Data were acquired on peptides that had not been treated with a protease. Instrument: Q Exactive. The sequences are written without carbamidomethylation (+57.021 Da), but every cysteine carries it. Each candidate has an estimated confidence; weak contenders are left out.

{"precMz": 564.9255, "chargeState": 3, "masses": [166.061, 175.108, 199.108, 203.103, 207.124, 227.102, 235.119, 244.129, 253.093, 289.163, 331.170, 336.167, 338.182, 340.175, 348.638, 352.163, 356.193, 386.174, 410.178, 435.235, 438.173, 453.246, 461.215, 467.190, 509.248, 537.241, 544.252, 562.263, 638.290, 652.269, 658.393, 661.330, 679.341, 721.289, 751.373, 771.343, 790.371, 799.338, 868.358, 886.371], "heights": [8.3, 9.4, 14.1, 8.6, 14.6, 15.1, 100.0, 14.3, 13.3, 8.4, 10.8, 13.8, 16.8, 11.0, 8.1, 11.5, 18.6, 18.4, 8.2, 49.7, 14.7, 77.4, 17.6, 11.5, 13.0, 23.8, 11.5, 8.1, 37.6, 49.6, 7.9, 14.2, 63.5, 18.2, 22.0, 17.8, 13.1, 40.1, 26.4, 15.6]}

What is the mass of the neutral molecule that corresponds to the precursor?
By the relation M = (m/z − 1.00728) × 3, M is 1691.755 Da.

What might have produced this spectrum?
  GQDHVDFSQPEPHTV (very high)

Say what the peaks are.
199.11 (int. PE-28) | 207.12 (int. PH-28) | 227.10 (int. PE) | 235.12 (int. PH) | 253.09 (int. DH) | 331.17 (y_6-18(2+)) | 336.17 (int. PHT) | 338.18 (y_3-18) | 340.18 (y_6(2+)) | 352.16 (int. DHV) | 356.19 (y_3) | 410.18 (a_4) | 435.24 (y_4-18) | 438.17 (b_4) | 453.25 (y_4) | 461.22 (int. PEPH) | 467.19 (int. DHVD) | 509.25 (a_5) | 537.24 (b_5) | 562.26 (int. PEPHT) | 652.27 (b_6) | 661.33 (y_6-18) | 679.34 (y_6) | 771.34 (a_7) | 790.37 (y_7-17) | 799.34 (b_7) | 868.36 (b_8-18) | 886.37 (b_8)

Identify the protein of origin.
Semaphorin-7A (Sema7a, Q9QUR8, Mus musculus), residues 60 to 74.